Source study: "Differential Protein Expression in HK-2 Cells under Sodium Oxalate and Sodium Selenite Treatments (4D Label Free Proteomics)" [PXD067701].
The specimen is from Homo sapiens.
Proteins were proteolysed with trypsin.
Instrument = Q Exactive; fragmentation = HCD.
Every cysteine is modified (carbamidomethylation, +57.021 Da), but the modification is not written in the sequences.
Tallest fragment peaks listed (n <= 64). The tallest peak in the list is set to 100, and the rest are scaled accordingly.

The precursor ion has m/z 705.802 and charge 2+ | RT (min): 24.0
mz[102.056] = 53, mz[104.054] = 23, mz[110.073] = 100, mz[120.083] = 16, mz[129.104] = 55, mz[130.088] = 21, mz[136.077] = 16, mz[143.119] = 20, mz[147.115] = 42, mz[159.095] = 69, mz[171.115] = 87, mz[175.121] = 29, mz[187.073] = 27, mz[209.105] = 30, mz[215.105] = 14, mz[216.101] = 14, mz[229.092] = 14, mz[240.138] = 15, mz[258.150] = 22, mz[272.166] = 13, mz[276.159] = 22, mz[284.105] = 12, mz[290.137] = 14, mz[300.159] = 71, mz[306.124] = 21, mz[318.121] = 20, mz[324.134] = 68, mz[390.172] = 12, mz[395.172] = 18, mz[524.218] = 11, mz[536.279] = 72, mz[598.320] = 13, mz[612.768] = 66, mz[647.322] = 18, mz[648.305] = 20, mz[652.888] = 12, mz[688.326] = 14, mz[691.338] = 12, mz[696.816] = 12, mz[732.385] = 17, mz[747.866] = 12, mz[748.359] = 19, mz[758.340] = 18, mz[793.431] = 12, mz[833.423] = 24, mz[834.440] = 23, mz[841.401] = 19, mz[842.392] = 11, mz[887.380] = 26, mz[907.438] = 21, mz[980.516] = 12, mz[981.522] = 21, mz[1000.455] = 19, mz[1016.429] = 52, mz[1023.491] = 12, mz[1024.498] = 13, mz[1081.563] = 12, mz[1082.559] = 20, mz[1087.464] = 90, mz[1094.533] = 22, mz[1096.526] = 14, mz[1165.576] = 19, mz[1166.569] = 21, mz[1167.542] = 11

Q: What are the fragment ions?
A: 175.121 y1 +R | 758.340 y5 | 887.380 y6 +E | 1016.429 y7 +E | 1087.464 y8 +A | 612.768 y9²⁺ +H | 187.073 b2 +DA | 324.134 b3 +H | 395.172 b4 +A | 524.218 b5 +E | 306.124 b3-H2O | 102.056 immonium E | 110.073 immonium H | 120.083 immonium F

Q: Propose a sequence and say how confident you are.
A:
1. DAHAEECFFER: 0.99

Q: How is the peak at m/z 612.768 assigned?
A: mz=612.768; ion=y9²⁺; description=the last 9 residues (HAEECFFER), charge 2+